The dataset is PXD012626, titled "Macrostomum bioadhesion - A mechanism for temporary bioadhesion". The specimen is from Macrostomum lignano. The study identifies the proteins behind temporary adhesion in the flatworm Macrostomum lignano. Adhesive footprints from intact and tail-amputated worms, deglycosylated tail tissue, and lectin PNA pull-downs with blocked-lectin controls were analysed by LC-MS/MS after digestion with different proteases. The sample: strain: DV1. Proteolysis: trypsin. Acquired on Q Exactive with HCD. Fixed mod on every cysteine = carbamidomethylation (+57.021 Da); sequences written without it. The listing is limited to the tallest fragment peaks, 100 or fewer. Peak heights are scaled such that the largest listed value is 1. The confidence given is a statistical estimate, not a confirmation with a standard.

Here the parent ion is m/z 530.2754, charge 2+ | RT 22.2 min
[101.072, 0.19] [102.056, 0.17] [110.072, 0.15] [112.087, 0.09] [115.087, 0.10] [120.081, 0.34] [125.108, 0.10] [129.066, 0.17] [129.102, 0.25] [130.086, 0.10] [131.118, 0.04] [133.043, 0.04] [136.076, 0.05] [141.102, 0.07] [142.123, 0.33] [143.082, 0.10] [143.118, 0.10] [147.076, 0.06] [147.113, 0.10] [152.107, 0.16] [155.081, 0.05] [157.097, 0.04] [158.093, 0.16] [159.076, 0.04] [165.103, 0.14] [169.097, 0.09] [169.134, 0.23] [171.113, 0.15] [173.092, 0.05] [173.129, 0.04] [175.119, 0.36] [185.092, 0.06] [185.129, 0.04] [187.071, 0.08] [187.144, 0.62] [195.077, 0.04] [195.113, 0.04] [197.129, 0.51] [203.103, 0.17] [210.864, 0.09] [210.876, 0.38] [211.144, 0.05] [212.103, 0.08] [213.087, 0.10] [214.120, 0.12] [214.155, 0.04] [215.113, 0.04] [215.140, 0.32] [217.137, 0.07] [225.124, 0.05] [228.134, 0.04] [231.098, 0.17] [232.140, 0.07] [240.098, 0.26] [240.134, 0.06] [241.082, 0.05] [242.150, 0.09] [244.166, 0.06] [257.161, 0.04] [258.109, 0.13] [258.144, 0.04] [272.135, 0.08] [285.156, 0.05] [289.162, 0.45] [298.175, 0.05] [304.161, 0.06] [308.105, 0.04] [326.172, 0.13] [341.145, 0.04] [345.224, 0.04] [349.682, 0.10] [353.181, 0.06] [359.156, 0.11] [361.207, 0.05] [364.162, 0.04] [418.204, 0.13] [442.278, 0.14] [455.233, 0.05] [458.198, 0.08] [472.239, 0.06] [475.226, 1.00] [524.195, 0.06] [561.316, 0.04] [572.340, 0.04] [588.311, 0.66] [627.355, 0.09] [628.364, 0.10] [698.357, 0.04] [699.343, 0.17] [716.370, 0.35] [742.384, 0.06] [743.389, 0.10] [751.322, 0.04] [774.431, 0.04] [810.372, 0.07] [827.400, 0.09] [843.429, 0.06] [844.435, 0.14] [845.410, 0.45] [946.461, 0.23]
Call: LTEQLGEGGR - 99%
Molecular formula: C43H74N14O17
Calculated monoisotopic mass: 1058.5356 Da
Precursor mass error: +0.6 ppm
Share of listed intensity explained: 59%
Bond coverage: 9 of 9
Specificity: one end was not made by the enzyme
Residues whose order the peaks leave open: none
Fragment assignments: y(5) = 475.23, y(6) = 588.31, a(2) = 187.14, b(2)-H2O = 197.13, y(3) = 289.16, y(8) = 845.41, y(1) = 175.12, y(7) = 716.37, b(2) = 215.14, internal EQ-H2O = 240.10, y(9) = 946.46, Q immonium = 101.07, E immonium = 102.06, internal TE-CO = 203.10, internal TE = 231.10, y(7)-NH3 = 699.34, y(1)-NH3 = 158.09, internal LG = 171.11, internal EQ = 258.11, b(3)-H2O = 326.17, y(4) = 418.20, internal TEQ = 359.16, internal TE-H2O = 213.09, internal LG-CO = 143.12, y(7)-H2O^2 = 349.68, y(8)-H2O = 827.40, R-NH3 immonium = 112.09, internal QL = 242.15, y(5)-NH3 = 458.20, y(3)-NH3 = 272.14, internal GE = 187.07, y(2) = 232.14, b(4) = 472.24, internal GE-CO = 159.08, y(2)-NH3 = 215.11, internal QL-CO = 214.16, y(7)-H2O = 698.36, internal TEQ-H2O = 341.15